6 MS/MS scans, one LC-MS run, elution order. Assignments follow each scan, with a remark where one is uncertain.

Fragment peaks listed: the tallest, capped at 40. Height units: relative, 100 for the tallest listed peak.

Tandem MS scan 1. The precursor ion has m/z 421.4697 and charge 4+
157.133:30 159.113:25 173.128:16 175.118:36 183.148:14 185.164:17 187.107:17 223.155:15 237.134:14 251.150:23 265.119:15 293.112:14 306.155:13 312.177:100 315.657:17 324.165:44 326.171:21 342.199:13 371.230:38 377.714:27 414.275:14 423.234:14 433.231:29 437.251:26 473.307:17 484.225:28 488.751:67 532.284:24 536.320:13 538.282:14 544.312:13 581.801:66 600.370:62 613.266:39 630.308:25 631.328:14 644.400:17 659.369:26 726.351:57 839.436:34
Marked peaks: 342.199 [y7++], 377.714 [y8++ +A], 433.231 [y9-NH3++]
Top hit: NAIHTYTQAGSHLAAK
Match probability: 0.60
Could also be: anything else - 0.40
Measured neutral mass: 1681.850 Da
Looks chimeric with: VSVHIIEGDHR (3+), giving 175.118 [y1], 187.107 [b2], 312.177 [y2], 423.234 [b4], 484.225 [y4], 536.320 [b5], 613.266 [y5], 726.351 [y6], 839.436 [y7]

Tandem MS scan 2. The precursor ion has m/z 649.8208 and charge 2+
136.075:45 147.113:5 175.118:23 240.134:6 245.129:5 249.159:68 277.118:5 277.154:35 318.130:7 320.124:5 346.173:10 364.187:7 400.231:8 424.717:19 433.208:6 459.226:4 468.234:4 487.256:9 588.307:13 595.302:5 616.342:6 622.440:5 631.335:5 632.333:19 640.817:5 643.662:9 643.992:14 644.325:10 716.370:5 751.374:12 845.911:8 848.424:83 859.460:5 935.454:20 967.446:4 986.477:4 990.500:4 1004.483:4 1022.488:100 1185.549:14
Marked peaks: 175.118 [y1 +R], 400.231 [y3 +PQ], 487.256 [y4 +S], 588.307 [y5 +T], 751.374 [y6 +Y], 848.424 [y7 +P], 424.717 [y7++], 935.454 [y8 +S], 468.234 [y8++], 1022.488 [y9 +S], 1185.549 [y10 +Y], 277.154 [b2 +IY], 364.187 [b3 +S], 459.226 [y8-H2O++], 1004.483 [y9-H2O], 346.173 [b3-H2O], 433.208 [b4-H2O], 249.159 [a2], 640.817 [parent-H2O++], 136.075 [imm(Y)]
Top hit: IYSSPYTSPQR
Match probability: 0.99
Monoisotopic mass: 1297.6303 Da
Bond coverage: 9 of 10
Source protein: Mixed lineage kinase domain-like (Mlkl, G3I373)
Measured neutral mass: 1297.627 Da

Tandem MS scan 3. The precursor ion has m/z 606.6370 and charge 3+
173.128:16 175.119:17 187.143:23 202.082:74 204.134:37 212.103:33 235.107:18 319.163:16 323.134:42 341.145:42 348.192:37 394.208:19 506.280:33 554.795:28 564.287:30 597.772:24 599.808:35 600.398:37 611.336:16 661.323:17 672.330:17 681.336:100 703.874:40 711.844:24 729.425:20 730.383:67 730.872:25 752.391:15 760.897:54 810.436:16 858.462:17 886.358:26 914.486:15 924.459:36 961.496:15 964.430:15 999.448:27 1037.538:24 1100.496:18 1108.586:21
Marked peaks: 175.119 [y1 +R], 729.425 [y6], 858.462 [y7 +E], 661.323 [y11++], 711.844 [y12++ +T], 212.103 [b2 +NP]
Top hit: NPALTGENYEEPSLKR
Match probability: 0.90
Monoisotopic mass: 1816.8955 Da
Bond coverage: 6 of 15
Source protein: tRNA (guanine(37)-N1)-methyltransferase (Trmt5, A0A8C2QKM2)
Measured neutral mass: 1816.889 Da

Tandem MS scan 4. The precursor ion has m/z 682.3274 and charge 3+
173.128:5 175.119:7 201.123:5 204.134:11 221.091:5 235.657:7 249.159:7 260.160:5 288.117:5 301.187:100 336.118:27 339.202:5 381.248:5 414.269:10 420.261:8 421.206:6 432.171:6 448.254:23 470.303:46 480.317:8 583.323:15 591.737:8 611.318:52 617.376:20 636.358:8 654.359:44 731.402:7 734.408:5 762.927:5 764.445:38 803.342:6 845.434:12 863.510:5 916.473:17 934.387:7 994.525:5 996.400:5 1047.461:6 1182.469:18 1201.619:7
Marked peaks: 175.119 [y1 +R], 470.303 [y4 +PVV], 235.657 [y4++], 617.376 [y5 +F], 764.445 [y6 +F], 863.510 [y7 +V], 996.400 [b9], 1182.469 [b11 +AD], 591.737 [b11++], 288.117 [int(SEA)]
Top hit: FSFHSSSSEADVFFPVVR
Match probability: 0.90
Monoisotopic mass: 2043.9690 Da
Bond coverage: 6 of 17
Measured neutral mass: 2043.960 Da
Looks chimeric with: YGDLANWMIPGK (2+), giving 204.134 [y2], 221.091 [b2], 301.187 [y3], 336.118 [b3], 414.269 [y4], 845.434 [y7], 916.473 [y8]

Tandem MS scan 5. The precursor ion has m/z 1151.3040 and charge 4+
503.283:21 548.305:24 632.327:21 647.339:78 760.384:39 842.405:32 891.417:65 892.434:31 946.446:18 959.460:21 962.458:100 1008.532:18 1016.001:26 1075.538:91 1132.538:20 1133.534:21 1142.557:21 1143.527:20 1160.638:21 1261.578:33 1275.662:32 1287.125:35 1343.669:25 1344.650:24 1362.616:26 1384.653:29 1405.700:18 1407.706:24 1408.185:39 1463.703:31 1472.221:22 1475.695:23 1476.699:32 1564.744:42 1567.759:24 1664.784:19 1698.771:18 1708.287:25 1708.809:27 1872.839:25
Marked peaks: 503.283 [y4], 632.327 [y5 +E], 760.384 [y6 +Q], 891.417 [y7 +M], 962.458 [y8 +A], 1075.538 [y9 +I], 1275.662 [y11 +SI], 1567.759 [y13 +YE], 1287.125 [y21++], 1343.669 [y22++ +L], 1407.706 [y23++ +Q], 647.339 [b5], 946.446 [b8 +PDS], 1132.538 [b9 +W], 1261.578 [b10 +E], 1362.616 [b11 +T], 1475.695 [b12 +L], 842.405 [b7-NH3], 1698.771 [b28-H2O++], 1133.534 [b9 isotope], 1476.699 [b12 isotope]
Top hit: KEFLEPDSWETLGQQQLFTEEELKEYESIIAMQENELK
Match probability: 0.90
Monoisotopic mass: 4601.2047 Da
Bond coverage: 17 of 37
Measured neutral mass: 4601.187 Da

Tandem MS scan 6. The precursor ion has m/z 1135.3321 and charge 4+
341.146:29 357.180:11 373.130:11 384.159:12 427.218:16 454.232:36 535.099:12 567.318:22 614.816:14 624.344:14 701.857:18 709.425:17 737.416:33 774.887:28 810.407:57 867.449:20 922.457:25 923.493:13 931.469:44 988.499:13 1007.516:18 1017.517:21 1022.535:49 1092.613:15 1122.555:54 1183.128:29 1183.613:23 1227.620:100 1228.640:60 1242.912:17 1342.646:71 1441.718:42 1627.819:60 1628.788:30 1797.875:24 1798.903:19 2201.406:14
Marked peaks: 1227.620 [y10], 1342.646 [y11 +D], 1441.718 [y12 +V], 1627.819 [y13 +W], 1797.875 [y15 +GI], 1007.516 [b9], 1122.555 [b10 +D], 774.887 [b14++], 810.407 [b15++ +A], 931.469 [b17++ +LE], 701.857 [b13-NH3++], 922.457 [b17-H2O++], 1022.535 [b19-H2O++], 341.146 [int(PQD)], 357.180 [int(QDI)], 427.218 [int(LTDP)], 454.232 [int(IPQD)], 567.318 [int(PQDIL)]
Top hit: VVHQDVDLTDPSLEALEISIPQDILGIWVDPIDSTYQYIK
Match probability: 0.90
Monoisotopic mass: 4537.3156 Da
Bond coverage: 10 of 39
Measured neutral mass: 4537.299 Da

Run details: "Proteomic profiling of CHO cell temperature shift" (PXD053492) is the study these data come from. organism=Cricetulus griseus. Cells were lysed in RIPA buffer with sonication, then digested with trypsin by semi-automated SP3. Peptides were separated by nano C18 reversed-phase LC with a 150 min gradient and analysed by Orbitrap DDA (top 20 HCD) in positive mode. Recorded for this sample: strain: CHO-K1 (monoclonal antibody producing); material: cells; medium: SFM-II; treatment: 37 °C (no shift). Digest: trypsin. Instrument: Orbitrap Eclipse; fragmentation: HCD.